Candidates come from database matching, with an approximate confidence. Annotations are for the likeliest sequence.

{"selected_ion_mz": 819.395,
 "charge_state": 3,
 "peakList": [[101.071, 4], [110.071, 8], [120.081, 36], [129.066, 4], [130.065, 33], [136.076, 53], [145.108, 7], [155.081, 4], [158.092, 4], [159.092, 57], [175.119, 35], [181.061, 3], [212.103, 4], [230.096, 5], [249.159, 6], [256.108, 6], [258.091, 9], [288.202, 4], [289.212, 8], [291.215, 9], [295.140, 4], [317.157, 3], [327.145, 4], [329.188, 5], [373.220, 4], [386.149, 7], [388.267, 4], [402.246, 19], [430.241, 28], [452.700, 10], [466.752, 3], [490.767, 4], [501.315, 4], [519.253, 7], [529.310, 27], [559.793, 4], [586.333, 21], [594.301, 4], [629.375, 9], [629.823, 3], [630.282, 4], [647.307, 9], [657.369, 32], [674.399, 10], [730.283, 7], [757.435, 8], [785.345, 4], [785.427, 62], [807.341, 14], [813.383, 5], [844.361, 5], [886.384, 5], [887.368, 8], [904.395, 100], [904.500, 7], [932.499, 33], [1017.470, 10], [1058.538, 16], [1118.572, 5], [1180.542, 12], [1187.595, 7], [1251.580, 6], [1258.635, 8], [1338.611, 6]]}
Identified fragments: 175.119 = y1 | 519.253 = y4 | 647.307 = y5 | 807.341 = y6 | 904.395 = y7 | 452.700 = y7(2+) | 1017.470 = y8 | 1180.542 = y9 | 1251.580 = y10 | 1338.611 = y11 | 317.157 = b2 | 430.241 = b3 | 529.310 = b4 | 586.333 = b5 | 657.369 = b6 | 785.427 = b7 | 932.499 = b8 | 1118.572 = b9 | 158.092 = y1-NH3 | 630.282 = y5-NH3 | 886.384 = y7-H2O | 887.368 = y7-NH3 | 1187.595 = b10-H2O | 1258.635 = b11-H2O | 402.246 = a3 | 501.315 = a4 | 629.375 = a6 | 757.435 = a7 | 904.500 = a8 | 129.066 = int GA | 230.096 = int PC[Carbamidomethyl]-CO | 258.091 = int PC[Carbamidomethyl] | 386.149 = int PC[Carbamidomethyl]Q | 730.283 = int PC[Carbamidomethyl]QTQD | 101.071 = imm. Q | 120.081 = imm. F | 136.076 = imm. Y | 159.092 = imm. W | 145.108 = whole tag
Best hit: [iTRAQ4plex]-DGLVGAQFWSAYIPC[Carbamidomethyl]QTQDR (high)
Modified residues: an iTRAQ 4-plex tag on the N-terminus and carbamidomethylation on C15
Formula: C106[13C]3H162N29[15N]O33S
Cleavages seen: 16 of 19
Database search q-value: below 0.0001
Source protein: Dipeptidase 3 (Dpep3, Q9DA79)
Position in protein: 129-148
Measured neutral mass: 2455.163 Da

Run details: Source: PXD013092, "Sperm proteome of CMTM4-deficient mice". Species: Mus musculus. Sample conditions: material: sperm; itraq mix: Cmtm4 knockout and wild type. Digest: trypsin. The mass spectrometer was Q Exactive.